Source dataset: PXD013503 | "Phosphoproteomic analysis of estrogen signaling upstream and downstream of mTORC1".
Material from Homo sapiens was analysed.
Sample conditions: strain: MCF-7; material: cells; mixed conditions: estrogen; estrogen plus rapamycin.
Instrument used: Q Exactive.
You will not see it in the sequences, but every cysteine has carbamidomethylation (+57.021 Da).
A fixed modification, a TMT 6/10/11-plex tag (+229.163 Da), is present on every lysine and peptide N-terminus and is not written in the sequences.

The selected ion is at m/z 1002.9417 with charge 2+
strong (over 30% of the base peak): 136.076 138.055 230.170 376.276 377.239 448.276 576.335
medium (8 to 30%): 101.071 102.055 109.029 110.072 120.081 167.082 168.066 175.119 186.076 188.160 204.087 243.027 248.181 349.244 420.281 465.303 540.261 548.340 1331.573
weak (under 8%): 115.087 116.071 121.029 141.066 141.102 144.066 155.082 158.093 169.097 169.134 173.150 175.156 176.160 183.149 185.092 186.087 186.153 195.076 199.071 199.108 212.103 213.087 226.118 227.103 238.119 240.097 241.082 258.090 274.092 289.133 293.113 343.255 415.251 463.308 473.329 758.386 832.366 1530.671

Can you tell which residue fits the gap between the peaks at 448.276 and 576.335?
The spacing comes out at 128.059. That corresponds to glutamine (Q), residue mass 128.059.

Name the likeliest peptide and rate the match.
FAQPGS(+79.97)FEYEYAMR
Posterior probability: 0.99

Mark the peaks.
101.071 [Imm-Q] | 102.055 [Imm-E] | 120.081 [Imm-F] | 136.076 [Imm-Y] | 158.093 [y1-NH3] | 175.119 [y1] | 230.170 [cleaved tag] | 289.133 [y2-NH3] | 349.244 [a1] | 377.239 [b1] | 420.281 [a2] | 448.276 [b2] | 540.261 [y4] | 548.340 [a3] | 576.335 [b3] | 832.366 [y6] | 1331.573 [y11-H3PO4]

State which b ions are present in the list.
b1, b2 and b3.